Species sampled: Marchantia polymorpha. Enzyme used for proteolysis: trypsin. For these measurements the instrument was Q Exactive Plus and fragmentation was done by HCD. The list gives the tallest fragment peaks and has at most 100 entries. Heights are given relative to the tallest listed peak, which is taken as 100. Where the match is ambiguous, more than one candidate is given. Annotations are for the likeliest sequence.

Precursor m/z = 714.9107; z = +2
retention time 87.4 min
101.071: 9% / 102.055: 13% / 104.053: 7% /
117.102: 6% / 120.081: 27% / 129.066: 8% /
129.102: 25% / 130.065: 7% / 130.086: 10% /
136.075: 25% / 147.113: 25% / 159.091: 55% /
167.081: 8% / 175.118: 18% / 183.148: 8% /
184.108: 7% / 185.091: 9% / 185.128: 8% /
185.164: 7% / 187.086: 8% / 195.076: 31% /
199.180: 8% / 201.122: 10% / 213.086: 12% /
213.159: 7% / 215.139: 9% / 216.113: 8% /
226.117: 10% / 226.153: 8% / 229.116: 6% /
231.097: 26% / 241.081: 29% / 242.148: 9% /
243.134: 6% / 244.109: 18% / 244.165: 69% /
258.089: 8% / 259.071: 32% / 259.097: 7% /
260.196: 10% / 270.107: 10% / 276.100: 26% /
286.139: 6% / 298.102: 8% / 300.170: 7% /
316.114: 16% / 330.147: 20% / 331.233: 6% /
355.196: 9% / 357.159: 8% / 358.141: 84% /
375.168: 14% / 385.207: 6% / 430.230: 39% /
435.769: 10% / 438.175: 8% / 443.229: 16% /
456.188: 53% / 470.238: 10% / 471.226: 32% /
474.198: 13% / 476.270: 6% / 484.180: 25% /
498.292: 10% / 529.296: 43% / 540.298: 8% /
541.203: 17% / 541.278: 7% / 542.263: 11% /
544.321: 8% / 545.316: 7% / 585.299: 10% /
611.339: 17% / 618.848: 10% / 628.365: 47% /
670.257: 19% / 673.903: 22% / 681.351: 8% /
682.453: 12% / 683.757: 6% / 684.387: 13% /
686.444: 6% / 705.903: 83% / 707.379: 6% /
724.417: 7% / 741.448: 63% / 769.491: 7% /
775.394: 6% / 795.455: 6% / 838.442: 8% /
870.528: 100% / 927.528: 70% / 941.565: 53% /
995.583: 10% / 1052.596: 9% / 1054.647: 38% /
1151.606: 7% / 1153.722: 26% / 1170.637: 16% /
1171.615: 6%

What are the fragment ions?
- 147.113: y1 +K
- 260.196: y2 +L
- 331.233: y3 +A
- 686.444: y6 +LLE
- 870.528: y8 +PS
- 435.769: y8^2
- 941.565: y9 +A
- 1054.647: y10 +L
- 1153.722: y11 +V
- 276.100: b2 +QM(ox)
- 375.168: b3 +V
- 129.102: y1-H2O
- 130.086: y1-NH3
- 258.089: b2-H2O
- 259.071: b2-NH3
- 357.159: b3-H2O
- 358.141: b3-NH3
- 470.238: b4-H2O
- 471.226: b4-NH3
- 541.278: b5-H2O
- 542.263: b5-NH3
- 838.442: b8-H2O
- 1151.606: b11-H2O
- 101.071: a1
- 705.903: prec-H2O^2
- 540.298: internal-PSLLE
- 611.339: internal-PSLLEA
- 102.055: Imm-E
- 104.053: Imm-M

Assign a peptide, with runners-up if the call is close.
QM(ox)VLAPSLLEALK (99%)